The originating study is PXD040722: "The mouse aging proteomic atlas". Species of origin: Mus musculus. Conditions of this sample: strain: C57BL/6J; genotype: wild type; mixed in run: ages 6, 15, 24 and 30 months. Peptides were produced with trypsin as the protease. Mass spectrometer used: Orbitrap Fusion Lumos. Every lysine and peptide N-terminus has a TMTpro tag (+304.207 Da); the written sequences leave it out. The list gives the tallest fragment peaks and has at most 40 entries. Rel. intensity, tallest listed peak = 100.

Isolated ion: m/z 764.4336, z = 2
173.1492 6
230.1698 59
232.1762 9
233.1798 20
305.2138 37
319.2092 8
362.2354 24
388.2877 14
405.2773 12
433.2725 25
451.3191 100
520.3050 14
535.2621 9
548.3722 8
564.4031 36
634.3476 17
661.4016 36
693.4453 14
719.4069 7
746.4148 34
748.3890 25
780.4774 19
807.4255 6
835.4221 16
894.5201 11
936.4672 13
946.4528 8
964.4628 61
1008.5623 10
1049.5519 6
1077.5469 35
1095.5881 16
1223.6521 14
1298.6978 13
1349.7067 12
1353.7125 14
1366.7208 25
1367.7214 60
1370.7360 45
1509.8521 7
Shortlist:
* GASNNSEIK: 0.99
Calculated mass: 1526.8550 Da | Precursor mass error: -1.5 ppm | Bond coverage: 8 of 8 | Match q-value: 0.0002 | Protein match: Ubiquitin-protein ligase E3A (Ube3a, O08759) | Residues: 100-108 | Protein's organism: Mus musculus | Precursor neutral mass: 1526.853 Da
Fragment matches:
- 451.3191: y1
- 964.4628: b7
- 305.2138: whole tag
- 564.4031: y2
- 1077.5469: b8
- 748.3890: b5
- 433.2725: b2
- 362.2354: b1
- 780.4774: y4
- 634.3476: b4
- 1095.5881: y7
- 835.4221: b6
- 520.3050: b3
- 693.4453: y3
- 936.4672: a7
- 405.2773: a2
- 894.5201: y5
- 1008.5623: y6
- 946.4528: b7-H2O
- 807.4255: a6
- 1049.5519: a8